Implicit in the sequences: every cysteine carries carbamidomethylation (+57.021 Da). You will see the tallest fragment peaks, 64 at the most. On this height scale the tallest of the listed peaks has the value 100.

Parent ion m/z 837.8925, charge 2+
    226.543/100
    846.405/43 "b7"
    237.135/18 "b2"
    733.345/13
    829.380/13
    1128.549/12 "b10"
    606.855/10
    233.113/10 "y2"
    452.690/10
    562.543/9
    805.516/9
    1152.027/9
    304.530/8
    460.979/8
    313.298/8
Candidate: VHYGEFLPNAQGEDV
ID confidence: fairly high
Mods: none | Chemical formula: C75H107N19O25 | Calculated mass: 1673.7686 Da | Explained intensity: 30% | Backbone bonds with an ion: 4 of 14 | Source protein: Pyruvate, phosphate dikinase (SAMN02745226_00613, A0A1M7S7Q3) | Position in protein: 272-286 | Neutral mass: 1673.770 Da | Order not shown by the fragments: V1-H2, Y3-L7, P8-A10, Q11-E13, D14-V15

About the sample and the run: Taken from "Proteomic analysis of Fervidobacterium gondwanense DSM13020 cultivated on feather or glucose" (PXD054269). The sample was sourced from Fervidobacterium gondwanense DSM 13020. Experimental condition: strain: DSM 13020; genome: CP126501. Proteins were proteolysed with trypsin. The instrument was Orbitrap Exploris 480.